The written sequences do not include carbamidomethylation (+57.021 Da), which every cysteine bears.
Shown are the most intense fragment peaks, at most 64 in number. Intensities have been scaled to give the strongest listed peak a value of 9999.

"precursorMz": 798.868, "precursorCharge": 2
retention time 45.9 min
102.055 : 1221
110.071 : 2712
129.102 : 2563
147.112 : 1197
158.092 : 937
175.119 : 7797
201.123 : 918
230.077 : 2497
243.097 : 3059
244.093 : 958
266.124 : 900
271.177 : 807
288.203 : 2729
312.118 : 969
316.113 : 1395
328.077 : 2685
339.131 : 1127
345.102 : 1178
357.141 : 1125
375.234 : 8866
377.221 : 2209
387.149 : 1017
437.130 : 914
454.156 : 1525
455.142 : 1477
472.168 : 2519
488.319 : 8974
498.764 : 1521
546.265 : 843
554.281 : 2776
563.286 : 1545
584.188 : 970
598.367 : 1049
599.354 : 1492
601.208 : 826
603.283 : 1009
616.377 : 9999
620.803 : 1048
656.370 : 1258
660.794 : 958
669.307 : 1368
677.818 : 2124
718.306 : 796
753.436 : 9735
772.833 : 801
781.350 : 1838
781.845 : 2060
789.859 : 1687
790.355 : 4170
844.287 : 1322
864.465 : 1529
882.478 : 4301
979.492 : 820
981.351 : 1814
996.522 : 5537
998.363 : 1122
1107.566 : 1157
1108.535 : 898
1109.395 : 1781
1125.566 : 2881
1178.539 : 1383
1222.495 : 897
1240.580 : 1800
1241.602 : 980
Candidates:
#1 [+27.9949]-VDNDENEHQLSLR 0.90
Backbone bonds with an ion: 11 of 12; Source protein: Nucleophosmin (NPM1, P06748); Residues: 33-45; Protein's organism: Homo sapiens; Observed mass: 1595.721 Da; Residues whose order the peaks leave open: V1-D2
Assignments: 616.377 y5, 753.436 y6, 488.319 y4, 375.234 y3, 175.119 y1, 996.522 y8, 882.478 y7, 790.355 p-NH3++, 243.097 b2, 1125.566 y9, 554.281 y9-H2O++, 288.203 y2, 110.071 imm(H), 472.168 b4, 230.077 int DN, 377.221 y6++, 677.818 y11++, 981.351 b8, 1240.580 y10, 789.859 p-H2O++, 563.286 y9++, 864.465 y7-H2O, 454.156 b4-H2O, 498.764 y8++, 599.354 y5-NH3, 455.142 b4-NH3, 669.307 y11-NH3++, 844.287 b7, 102.055 imm(E), 345.102 int DND, 339.131 b3-H2O, 357.141 b3, 598.367 y5-H2O, 620.803 y10++, 584.188 b5-NH3, 244.093 int EN, 158.092 y1-NH3, 201.123 int LS, 266.124 int HQ, 1108.535 y9-NH3, 1222.495 b10, 601.208 b5, 979.492 y8-NH3, 271.177 y2-NH3

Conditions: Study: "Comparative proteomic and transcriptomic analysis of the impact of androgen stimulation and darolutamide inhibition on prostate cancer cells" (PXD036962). This sample is of Homo sapiens origin. Cleavage enzyme: trypsin. Precursors were fragmented using HCD; instrument: Q Exactive Plus.